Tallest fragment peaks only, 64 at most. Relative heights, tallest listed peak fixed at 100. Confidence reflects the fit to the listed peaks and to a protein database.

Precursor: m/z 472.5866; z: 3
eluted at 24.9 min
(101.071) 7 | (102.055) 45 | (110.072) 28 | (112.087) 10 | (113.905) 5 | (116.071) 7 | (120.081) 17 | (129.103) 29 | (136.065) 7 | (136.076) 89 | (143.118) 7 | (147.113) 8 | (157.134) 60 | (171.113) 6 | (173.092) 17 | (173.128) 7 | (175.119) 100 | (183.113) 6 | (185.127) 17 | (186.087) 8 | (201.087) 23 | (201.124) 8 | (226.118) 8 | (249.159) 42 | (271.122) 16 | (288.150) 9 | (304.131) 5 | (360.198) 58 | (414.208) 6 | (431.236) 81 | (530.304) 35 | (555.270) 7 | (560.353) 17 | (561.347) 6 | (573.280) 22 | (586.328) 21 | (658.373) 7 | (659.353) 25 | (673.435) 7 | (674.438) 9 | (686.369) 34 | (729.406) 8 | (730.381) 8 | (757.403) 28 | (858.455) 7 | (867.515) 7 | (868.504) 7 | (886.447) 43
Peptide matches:
1. MRPTSLAEVAGQR | high
Formula: C58H102N20O19S; Calculated monoisotopic mass: 1414.7351 Da; Share of listed intensity explained: 70%; Cleavages seen: 8 of 12; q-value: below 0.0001; Residues whose order the peaks leave open: M1-R2, P3-S5, G11-Q12
Peak labels:
(101.071) 7 (immonium Q) | (102.055) 45 (immonium E) | (110.072) 28 (none) | (112.087) 10 (immonium R-NH3) | (113.905) 5 (none) | (116.071) 7 (none) | (120.081) 17 (none) | (129.103) 29 (none) | (136.065) 7 (b2-NH3^2) | (136.076) 89 (none) | (143.118) 7 (internal VA-CO) | (147.113) 8 (none) | (157.134) 60 (internal LA-CO) | (171.113) 6 (internal VA) | (173.092) 17 (internal AE-CO) | (173.128) 7 (internal SL-CO) | (175.119) 100 (y1) | (183.113) 6 (internal SL-H2O) | (185.127) 17 (internal LA) | (186.087) 8 (internal GQ) | (201.087) 23 (internal AE) | (201.124) 8 (internal SL) | (226.118) 8 (none) | (249.159) 42 (none) | (271.122) 16 (b2-NH3) | (288.150) 9 (b2) | (304.131) 5 (none) | (360.198) 58 (y3) | (414.208) 6 (y4-NH3) | (431.236) 81 (y4) | (530.304) 35 (y5) | (555.270) 7 (b5-H2O) | (560.353) 17 (none) | (561.347) 6 (none) | (573.280) 22 (b5) | (586.328) 21 (none) | (658.373) 7 (a6) | (659.353) 25 (y6) | (673.435) 7 (none) | (674.438) 9 (none) | (686.369) 34 (b6) | (729.406) 8 (a7) | (730.381) 8 (y7) | (757.403) 28 (b7) | (858.455) 7 (a8) | (867.515) 7 (none) | (868.504) 7 (none) | (886.447) 43 (b8)

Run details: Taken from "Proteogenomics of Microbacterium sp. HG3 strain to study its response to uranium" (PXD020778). This one is from Microbacterium sp. Experimental condition: strain: HG3. Digest: trypsin. MS instrument: Q Exactive HF.